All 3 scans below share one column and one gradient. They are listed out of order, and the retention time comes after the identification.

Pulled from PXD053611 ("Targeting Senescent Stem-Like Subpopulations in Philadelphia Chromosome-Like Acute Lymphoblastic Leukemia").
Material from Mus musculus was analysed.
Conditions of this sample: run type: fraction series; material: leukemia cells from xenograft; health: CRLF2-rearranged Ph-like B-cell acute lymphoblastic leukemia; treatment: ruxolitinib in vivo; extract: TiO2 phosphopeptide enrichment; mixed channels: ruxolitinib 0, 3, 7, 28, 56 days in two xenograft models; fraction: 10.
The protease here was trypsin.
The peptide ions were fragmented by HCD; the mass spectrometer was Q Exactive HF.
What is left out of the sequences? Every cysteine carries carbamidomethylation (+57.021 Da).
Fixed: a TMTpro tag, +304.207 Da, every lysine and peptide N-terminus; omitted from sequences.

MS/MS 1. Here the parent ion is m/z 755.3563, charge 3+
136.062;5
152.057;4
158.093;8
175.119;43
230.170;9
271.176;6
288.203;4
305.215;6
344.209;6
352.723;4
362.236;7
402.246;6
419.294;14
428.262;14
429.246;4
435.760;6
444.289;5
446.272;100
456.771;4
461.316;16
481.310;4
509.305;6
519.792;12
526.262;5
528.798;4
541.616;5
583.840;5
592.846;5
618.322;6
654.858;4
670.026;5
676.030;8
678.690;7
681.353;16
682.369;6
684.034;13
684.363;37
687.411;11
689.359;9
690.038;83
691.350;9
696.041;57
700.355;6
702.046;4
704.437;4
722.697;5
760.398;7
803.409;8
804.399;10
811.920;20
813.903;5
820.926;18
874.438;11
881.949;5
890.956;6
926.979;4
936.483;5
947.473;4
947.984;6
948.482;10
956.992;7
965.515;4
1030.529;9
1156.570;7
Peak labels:
y1	175.119
y2	288.203
y4	446.272
y6	618.322
y7	689.359
y8	760.398
y9	874.438
y11	1030.529
b1	461.316
b3	687.411
b3^2+	344.209
y1-NH3	158.093
y2-NH3	271.176
y4-H2O	428.262
y4-NH3	429.246
y13-H3PO4	1156.570
b5-H3PO4^2+	456.771
precursor-H3PO4^3+	722.697
cleaved tag	305.215
Sequence: RPES[Phospho]RGS[Phospho]GVNAAGDGTIR [very high, 99%]
RT (min): 21.3

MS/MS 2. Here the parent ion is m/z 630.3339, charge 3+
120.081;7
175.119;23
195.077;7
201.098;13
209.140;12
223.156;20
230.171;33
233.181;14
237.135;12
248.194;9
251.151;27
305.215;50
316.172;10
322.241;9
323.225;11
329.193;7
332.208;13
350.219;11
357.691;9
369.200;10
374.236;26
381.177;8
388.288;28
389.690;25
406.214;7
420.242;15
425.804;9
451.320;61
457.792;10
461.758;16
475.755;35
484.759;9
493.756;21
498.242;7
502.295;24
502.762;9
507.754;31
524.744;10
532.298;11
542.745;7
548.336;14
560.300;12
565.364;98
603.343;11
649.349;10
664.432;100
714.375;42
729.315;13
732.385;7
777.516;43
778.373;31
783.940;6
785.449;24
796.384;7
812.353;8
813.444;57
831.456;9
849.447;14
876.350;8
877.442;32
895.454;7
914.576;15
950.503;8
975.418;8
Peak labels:
y1	451.320
y2	565.364
y3	664.432
y4	777.516
y5	914.576
y5^2+	457.792
b3	729.315
b4	876.350
b5	975.418
y2-NH3	548.336
b2-H3PO4	502.295
b4-H3PO4	778.373
b4-CH4SO	812.353
b5-H3PO4	877.442
b6-H3PO4^2+	507.754
int. VHL	350.219
cleaved tag	305.215
Sequence: S[Phospho]QEM[Oxidation]VHLVNK [very high, 99%]
RT (min): 48.1

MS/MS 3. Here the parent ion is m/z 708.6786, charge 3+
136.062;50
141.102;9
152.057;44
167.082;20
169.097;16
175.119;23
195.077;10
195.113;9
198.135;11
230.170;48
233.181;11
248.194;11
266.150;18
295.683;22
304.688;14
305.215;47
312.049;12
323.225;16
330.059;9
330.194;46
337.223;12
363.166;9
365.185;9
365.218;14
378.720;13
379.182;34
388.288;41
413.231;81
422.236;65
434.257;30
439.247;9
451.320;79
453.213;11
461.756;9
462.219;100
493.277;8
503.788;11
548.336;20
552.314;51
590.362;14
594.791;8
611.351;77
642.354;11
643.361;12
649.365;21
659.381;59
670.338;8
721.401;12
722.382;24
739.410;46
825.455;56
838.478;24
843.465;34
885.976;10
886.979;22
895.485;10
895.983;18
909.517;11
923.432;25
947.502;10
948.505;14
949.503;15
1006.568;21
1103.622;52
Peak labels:
y1	451.320
y2	611.351
y3	739.410
y4	838.478
y5	909.517
y6	1006.568
y6^2+	503.788
y7	1103.622
y7^2+	552.314
b1	434.257
b2	590.362
b2^2+	295.683
b3^2+	379.182
y3-H2O	721.401
y3-NH3	722.382
b3-H3PO4	659.381
b3-H3PO4^2+	330.194
b4-H3PO4^2+	378.720
b5-H3PO4	923.432
b5-H3PO4^2+	462.219
b8-H3PO4^2+	594.791
int. PA-CO	141.102
int. PA	169.097
int. PP	195.113
int. PPA	266.150
int. PPAV	365.218
int. PPAVQ	493.277
cleaved tag	305.215
Sequence: ERS[Phospho]PS[Phospho]PPAVQCK [very high, 99%]
RT (min): 34.1